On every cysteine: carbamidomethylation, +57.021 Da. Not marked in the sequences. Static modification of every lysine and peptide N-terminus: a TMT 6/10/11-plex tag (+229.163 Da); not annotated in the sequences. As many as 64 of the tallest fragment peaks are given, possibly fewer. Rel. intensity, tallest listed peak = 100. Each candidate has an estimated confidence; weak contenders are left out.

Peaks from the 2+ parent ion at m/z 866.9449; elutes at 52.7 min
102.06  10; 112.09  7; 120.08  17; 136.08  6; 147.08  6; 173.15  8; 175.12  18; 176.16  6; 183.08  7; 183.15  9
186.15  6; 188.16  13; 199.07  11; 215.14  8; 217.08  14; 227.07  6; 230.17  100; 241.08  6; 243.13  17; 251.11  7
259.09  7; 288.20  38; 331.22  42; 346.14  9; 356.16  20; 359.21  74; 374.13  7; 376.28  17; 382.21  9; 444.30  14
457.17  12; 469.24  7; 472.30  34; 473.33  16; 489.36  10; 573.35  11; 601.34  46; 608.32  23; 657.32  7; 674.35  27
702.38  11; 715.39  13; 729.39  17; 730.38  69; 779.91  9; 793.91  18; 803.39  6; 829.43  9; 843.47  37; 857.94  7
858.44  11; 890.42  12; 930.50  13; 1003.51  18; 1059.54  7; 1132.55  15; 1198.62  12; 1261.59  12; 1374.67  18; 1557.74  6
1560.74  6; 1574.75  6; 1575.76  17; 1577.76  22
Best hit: ELEELSERLEEAG 50%; ELEEISERLEEAG 50%
Neutral mass: 1731.875 Da
What each peak is (first sequence): 230.17 cleaved tag, 359.21 b1, 730.38 b4, 601.34 b3, 331.22 a1, 843.47 b5, 472.30 b2, 674.35 y6, 608.32 b8^2+, 793.91 b11^2+, 1003.51 y9, 1374.67 y12, 243.13 LE internal, 729.39 b10^2+, 1132.55 y10, 444.30 a2, 217.08 SE internal, 930.50 b6, 1261.59 y11, 890.42 y8, 1198.62 b8-NH3, 858.44 precursor-NH3^2+, 199.07 SE-H2O internal, 573.35 a3, 702.38 a4, 102.06 E immonium, 829.43 b12^2+, 215.14 LE-CO internal, 1059.54 b7, 112.09 R-NH3 immonium, 857.94 precursor-H2O^2+, 259.09 EE internal, 657.32 y6-NH3, 803.39 y7, 147.08 y2, 241.08 EE-H2O internal

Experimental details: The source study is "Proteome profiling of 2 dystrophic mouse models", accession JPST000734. Organism: Mus musculus. The sample: strain: C57BL/6 background; material: tibialis anterior muscle; health: mixed: healthy and Duchenne muscular dystrophy models; multiplexed genotypes: wild type, mdx, mdx52 (3 mice each); fraction: IEF fraction 09. Protein digestion was performed with trypsin. The mass spectrometer used was Q Exactive, with HCD as the fragmentation method.